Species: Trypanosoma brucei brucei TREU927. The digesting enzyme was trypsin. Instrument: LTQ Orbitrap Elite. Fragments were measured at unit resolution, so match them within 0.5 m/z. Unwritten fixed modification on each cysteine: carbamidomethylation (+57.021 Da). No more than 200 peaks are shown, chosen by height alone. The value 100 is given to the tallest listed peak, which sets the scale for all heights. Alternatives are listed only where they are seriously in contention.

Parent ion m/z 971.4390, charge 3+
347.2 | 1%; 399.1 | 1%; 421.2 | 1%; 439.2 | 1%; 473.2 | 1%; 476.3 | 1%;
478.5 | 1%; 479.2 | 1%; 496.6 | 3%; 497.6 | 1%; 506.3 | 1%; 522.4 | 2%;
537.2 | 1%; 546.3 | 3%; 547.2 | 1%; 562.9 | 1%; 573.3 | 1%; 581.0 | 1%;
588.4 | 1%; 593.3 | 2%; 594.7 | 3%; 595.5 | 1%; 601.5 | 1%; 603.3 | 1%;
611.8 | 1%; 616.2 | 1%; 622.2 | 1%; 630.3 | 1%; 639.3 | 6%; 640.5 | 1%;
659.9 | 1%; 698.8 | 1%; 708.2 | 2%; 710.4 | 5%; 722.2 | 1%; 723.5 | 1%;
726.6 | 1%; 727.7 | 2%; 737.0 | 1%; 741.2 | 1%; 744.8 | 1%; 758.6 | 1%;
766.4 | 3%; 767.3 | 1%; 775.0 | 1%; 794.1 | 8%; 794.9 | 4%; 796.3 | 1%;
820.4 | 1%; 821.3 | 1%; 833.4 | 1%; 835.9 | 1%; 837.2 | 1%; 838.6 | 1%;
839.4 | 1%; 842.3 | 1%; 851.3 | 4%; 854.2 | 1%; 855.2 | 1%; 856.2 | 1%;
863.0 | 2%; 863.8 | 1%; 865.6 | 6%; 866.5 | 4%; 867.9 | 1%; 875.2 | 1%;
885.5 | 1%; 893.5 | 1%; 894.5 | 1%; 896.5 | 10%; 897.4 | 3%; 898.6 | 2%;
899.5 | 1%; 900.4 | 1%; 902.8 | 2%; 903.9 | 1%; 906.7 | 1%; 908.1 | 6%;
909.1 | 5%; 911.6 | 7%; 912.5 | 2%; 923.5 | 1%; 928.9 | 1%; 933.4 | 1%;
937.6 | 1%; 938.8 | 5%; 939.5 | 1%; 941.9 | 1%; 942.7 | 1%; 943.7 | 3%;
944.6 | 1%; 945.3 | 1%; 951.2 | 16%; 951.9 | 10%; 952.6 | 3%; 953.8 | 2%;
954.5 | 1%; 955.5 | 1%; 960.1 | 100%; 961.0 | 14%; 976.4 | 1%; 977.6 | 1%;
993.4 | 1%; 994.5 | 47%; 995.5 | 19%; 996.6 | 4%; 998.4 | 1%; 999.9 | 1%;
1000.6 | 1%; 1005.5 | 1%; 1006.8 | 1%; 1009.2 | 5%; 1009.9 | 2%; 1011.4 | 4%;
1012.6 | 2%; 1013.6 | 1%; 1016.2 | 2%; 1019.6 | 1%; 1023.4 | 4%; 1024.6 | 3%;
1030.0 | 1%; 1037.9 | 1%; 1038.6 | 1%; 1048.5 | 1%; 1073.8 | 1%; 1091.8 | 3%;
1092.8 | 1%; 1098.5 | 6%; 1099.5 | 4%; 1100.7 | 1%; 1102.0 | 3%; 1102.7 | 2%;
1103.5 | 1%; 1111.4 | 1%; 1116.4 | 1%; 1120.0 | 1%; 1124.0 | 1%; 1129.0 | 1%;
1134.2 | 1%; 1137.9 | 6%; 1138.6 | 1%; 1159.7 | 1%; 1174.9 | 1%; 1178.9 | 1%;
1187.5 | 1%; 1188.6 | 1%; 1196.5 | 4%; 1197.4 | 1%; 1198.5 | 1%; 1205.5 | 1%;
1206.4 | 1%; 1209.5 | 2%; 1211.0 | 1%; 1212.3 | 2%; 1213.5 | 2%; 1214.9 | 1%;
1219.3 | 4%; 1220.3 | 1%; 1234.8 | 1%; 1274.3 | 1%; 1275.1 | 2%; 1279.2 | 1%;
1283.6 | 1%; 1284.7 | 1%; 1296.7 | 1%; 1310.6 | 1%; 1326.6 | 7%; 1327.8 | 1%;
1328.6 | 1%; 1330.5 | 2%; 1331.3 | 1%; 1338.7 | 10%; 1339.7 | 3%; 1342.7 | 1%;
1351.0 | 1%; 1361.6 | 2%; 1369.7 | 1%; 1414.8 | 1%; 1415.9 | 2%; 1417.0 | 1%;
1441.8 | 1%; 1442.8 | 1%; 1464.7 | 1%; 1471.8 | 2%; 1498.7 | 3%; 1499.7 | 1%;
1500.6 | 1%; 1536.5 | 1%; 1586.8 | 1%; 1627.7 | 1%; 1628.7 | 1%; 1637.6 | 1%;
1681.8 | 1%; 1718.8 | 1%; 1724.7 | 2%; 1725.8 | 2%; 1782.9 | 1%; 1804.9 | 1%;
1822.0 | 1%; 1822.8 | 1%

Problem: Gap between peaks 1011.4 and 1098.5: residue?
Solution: Peak-to-peak difference 87.1; matches serine (S), residue mass 87.0.

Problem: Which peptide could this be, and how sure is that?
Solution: VHERPFVEPPPEGDNNSDGEAYETAR
Confidence: 0.99

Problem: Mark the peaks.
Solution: b4 522.4; b9 2+ 546.3; y5 639.3; y5 isotope 640.5; y6 710.4; b6 766.4; b6 isotope 767.3; b14 2+ 794.1; y16 2+ 863.0; b7 865.6; b7 isotope 866.5; y8 896.5; y8 isotope 897.4; b16 2+ 908.1; y17 2+ 911.6; y18-H2O 2+ or b17 2+ 951.2; y18 2+ 960.1; b8 994.5; b8 isotope 995.5; b18 2+ 1009.2; y9 1011.4; y9 isotope 1012.6; y10 1098.5; y10 isotope 1099.5; b20 2+ 1102.0; y22 2+ 1196.5; b22 2+ 1219.3; y12 1326.6; y12 isotope 1327.8; y24 2+ 1338.7; y14 1498.7; y14 isotope 1499.7; y16 1724.7; y16 isotope 1725.8

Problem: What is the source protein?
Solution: Uncharacterized protein (Tb08.28L1.130, Q57YZ6), residues 57 to 82.